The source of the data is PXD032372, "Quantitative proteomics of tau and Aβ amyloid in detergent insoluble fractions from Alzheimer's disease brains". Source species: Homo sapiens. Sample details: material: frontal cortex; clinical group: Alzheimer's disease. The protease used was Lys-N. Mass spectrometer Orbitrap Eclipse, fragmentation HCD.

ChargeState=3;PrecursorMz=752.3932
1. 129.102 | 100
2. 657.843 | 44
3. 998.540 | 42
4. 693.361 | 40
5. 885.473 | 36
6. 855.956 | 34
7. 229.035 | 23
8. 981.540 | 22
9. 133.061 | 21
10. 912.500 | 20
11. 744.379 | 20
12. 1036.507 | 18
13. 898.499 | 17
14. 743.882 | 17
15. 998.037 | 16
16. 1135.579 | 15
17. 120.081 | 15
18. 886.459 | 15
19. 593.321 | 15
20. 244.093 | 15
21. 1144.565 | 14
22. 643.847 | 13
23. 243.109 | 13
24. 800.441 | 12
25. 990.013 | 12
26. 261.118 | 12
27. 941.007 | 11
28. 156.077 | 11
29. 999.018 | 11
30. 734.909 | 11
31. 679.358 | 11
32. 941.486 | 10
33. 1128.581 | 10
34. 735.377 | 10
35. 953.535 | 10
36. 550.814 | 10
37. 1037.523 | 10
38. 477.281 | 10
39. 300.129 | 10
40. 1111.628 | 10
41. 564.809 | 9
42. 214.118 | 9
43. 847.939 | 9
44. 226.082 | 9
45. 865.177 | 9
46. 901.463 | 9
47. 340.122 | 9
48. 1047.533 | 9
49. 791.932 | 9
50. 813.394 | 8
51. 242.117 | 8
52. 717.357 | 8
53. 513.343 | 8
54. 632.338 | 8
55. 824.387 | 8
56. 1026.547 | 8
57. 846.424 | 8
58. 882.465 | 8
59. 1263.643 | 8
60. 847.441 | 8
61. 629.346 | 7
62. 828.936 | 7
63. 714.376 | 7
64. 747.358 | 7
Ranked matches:
1. KLSLAQEDLISNRNQIGNQN, probability 99%
Mods: none | Chemical formula: C93H159N31O34 | Monoisotopic mass: 2254.1666 Da | Intensity explained: 33% | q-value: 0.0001 | From protein: Early endosome antigen 1 (EEA1, Q15075) | Position in protein: 1055-1074 | Organism: Homo sapiens | Precursor neutral mass: 2254.158 Da | Order not fixed by the main ion series: K1-A5, Q6-D8, S11-R13
Interpreted peaks:
y1: 133.061
y2-H2O: 243.109
y2-NH3: 244.093
y2: 261.118
int GNQ: 300.129
b5: 513.343
b13^2+: 734.909
b14^2+: 791.932
b15-NH3^2+: 847.441
b15-NH3^2+ iso1: 847.939
b15^2+: 855.956
b8: 885.473
b16^2+: 912.500
b17^2+: 941.007
b9-NH3: 981.540
b18^2+: 998.037
b9: 998.540
b10: 1111.628
y10: 1144.565